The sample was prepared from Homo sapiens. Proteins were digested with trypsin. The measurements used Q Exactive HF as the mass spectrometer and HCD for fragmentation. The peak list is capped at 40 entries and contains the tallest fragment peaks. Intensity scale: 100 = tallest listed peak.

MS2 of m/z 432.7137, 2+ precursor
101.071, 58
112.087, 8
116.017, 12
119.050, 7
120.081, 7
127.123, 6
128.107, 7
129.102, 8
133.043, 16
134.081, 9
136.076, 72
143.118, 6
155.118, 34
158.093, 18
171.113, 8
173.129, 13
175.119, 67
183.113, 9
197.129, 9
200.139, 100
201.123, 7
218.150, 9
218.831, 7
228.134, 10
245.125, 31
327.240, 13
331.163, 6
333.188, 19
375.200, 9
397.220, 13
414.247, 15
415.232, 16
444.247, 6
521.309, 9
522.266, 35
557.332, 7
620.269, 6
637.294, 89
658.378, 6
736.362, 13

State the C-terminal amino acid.
Arginine [R].

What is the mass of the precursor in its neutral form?
First m/z − 1.00728, then × 2: 863.413 Da.

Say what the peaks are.
a_1 = 101.071, imm(R-NH3) = 112.087, imm(F) = 120.081, y_1-NH3 = 158.093, y_1 = 175.119, a_2 = 200.139, b_2 = 228.134, y_3 = 375.200, y_4 = 522.266, y_5-NH3 = 620.269, y_5 = 637.294, y_6 = 736.362

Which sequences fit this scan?
(+57.02)-AVDFAER (prob. 0.85)

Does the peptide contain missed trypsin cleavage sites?
There are none.

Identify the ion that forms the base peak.
Identity of m/z 200.139: a_2 - the first 2 residues (AV), charge 1+, minus CO.

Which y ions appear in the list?
y1, y3, y4, y5 and y6.

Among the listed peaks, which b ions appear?
b2.